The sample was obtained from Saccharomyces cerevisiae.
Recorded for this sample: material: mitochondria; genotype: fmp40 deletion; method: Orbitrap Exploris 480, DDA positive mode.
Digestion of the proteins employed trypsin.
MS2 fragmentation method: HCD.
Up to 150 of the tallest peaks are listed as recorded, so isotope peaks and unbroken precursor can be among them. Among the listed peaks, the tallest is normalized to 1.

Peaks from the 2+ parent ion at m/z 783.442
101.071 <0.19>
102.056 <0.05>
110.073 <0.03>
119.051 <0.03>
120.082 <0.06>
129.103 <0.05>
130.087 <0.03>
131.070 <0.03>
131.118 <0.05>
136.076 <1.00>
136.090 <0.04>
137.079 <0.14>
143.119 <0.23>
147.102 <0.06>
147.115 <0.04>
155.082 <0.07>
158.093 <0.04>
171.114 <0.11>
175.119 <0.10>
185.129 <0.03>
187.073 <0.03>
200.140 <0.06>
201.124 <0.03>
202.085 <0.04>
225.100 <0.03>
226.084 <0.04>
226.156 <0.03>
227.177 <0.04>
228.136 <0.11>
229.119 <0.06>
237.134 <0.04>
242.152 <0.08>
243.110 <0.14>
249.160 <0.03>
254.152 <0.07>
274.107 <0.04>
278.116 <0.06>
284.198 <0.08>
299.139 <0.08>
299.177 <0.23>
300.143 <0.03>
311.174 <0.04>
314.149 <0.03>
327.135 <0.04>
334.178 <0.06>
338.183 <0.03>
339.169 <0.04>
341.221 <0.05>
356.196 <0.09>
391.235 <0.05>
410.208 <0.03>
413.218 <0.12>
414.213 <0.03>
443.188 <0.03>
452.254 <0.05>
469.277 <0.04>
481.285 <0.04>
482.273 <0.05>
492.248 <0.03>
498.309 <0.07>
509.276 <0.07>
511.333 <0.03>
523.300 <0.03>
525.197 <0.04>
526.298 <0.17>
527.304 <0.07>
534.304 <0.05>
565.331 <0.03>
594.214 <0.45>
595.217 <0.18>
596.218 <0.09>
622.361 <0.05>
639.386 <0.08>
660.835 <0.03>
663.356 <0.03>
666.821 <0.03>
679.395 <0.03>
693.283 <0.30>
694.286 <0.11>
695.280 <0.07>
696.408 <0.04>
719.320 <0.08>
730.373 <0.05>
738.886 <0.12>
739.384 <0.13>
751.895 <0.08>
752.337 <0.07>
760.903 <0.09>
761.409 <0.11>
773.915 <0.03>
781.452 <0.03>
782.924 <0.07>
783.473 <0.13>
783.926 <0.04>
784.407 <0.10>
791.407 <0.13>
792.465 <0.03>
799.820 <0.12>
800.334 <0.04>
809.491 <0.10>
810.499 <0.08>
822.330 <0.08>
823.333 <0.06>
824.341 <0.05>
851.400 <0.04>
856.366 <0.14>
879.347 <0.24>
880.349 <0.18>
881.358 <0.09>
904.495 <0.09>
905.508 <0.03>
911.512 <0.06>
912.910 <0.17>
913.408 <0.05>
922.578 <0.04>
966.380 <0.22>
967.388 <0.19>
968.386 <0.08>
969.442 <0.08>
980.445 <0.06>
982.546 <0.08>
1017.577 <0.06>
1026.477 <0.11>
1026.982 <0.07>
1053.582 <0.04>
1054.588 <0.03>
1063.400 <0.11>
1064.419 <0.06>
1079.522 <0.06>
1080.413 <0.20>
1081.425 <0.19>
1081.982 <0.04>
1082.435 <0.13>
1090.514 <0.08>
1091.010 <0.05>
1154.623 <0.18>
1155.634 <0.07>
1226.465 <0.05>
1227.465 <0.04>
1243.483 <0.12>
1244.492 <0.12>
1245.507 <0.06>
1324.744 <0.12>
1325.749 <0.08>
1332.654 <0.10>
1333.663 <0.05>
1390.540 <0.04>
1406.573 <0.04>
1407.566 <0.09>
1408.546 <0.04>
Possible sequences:
1. IQGITAAALFELYR (0.99)
Mods: none
Molecular formula: C73H116N18O20
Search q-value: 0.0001
Source protein: Mitochondrial translation optimization protein 1 (MTO1, P53070)
Position in protein: 646-659
Stretches of unproven order: I1-Q2, A8-L12
Explained peaks: 136.076 [imm Y]; 299.177 [b3]; 101.071 [imm Q]; 1154.623 [y10]; 137.079 [imm Y 13C]; 1324.744 [y12]; 175.119 [y1]; 242.152 [b2]; 982.546 [y8]; 1325.749 [y12 13C]; 1155.634 [y10 13C]; 120.082 [imm F]; 911.512 [y7]; 102.056 [imm E]; 1053.582 [y9]; 158.093 [y1-NH3]; 338.183 [y2]; 1054.588 [y9 13C]